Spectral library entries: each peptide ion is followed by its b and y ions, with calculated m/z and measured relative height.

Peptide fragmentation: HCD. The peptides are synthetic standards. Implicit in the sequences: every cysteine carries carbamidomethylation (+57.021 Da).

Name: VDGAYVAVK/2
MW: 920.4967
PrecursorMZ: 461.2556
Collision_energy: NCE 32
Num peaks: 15
147.113 100 y1
215.103 41 b2
246.181 20 y2
272.124 23 b3
290.179 3 y5^2+
317.218 37 y3
325.697 2 y6^2+
354.208 5 y7^2+
416.287 12 y4
506.225 15 b5
579.350 30 y5
650.387 19 y6
676.330 4 b7
707.409 97 y7
822.436 92 y8

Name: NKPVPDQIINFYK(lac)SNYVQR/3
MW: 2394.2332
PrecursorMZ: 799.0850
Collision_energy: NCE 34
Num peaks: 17
175.119 100 y1
243.145 9 b2
303.178 20 y2
390.206 14 b7^2+
402.246 23 y3
439.266 16 b4
565.309 11 y4
651.346 19 b6
679.352 22 y5
766.384 77 y6
779.405 21 b7
892.489 25 b8
966.500 60 y7
1119.616 11 b10
1129.564 45 y8
1276.632 17 y9
1390.675 29 y10

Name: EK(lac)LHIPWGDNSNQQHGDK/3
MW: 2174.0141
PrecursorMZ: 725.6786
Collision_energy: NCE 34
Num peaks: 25
147.113 32 y1
262.140 16 y2
319.161 45 y3
330.166 38 b2
443.250 23 b3
456.220 43 y4
514.231 5 y9^2+
517.277 6 b8^2+
580.309 100 b4
584.279 14 y5
600.255 6 y11^2+
693.295 8 y12^2+
693.393 76 b5
712.337 17 y6
741.821 56 y13^2+
798.363 10 y14^2+
826.380 27 y7
913.412 33 y8
976.525 6 b7
1027.455 25 y9
1142.482 11 y10
1148.573 13 b9
1199.504 38 y11
1385.583 9 y12
1482.636 27 y13

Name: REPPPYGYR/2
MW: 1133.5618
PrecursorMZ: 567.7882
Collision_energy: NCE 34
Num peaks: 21
175.119 25 y1
240.632 6 b4^2+
286.151 45 b2
289.158 4 b5^2+
328.164 1 y5^2+
338.182 2 y2
370.690 1 b6^2+
376.690 10 y6^2+
383.204 6 b3
395.204 2 y3
399.201 2 b7^2+
425.216 13 y7^2+
480.257 2 b4
558.267 1 y4
655.320 9 y5
740.373 10 b6
752.373 13 y6
797.394 17 b7
849.425 100 y7
960.457 14 b8
978.468 16 y8

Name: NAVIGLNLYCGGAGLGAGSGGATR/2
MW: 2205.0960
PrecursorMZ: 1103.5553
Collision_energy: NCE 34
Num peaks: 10
175.119 100 y1
186.087 35 b2
285.156 83 b3
676.337 30 y8
733.359 28 y9
795.472 28 b8
1248.575 49 y15
1411.638 62 y16
1638.765 35 y18
1921.955 30 y21

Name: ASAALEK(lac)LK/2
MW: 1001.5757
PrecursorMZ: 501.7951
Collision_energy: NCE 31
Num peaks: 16
147.113 53 y1
159.076 73 b2
230.114 64 b3
260.197 29 y2
295.181 1 y4^2+
301.151 25 b4
351.723 9 y5^2+
387.242 8 y6^2+
422.761 1 y7^2+
460.313 42 y3
543.277 1 b6
589.356 86 y4
702.440 100 y5
773.477 89 y6
844.514 67 y7
931.546 14 y8

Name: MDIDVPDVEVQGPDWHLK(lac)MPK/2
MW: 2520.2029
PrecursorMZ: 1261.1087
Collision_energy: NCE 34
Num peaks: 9
147.113 36 y1
244.166 39 y2
247.075 57 b2
360.159 27 b3
475.186 100 b4
1011.544 37 y7
1074.009 32 b18^2+
1280.646 32 y10
1735.884 35 y14

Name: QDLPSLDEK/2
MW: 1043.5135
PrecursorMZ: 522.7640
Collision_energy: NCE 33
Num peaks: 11
147.113 21 y1
244.093 28 b2
276.155 40 y2
344.679 37 y6^2+
357.177 10 b3
391.182 12 y3
504.266 8 y4
591.298 25 y5
688.351 100 y6
801.435 21 y7
916.462 9 y8

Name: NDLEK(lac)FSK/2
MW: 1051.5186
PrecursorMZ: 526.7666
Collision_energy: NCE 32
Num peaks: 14
147.113 77 y1
230.077 95 b2
234.145 55 y2
291.168 1 y4^2+
343.161 23 b3
355.690 1 y5^2+
381.213 65 y3
410.198 3 b6^2+
412.232 5 y6^2+
453.714 1 b7^2+
581.329 77 y4
710.372 100 y5
823.456 79 y6
938.483 30 y7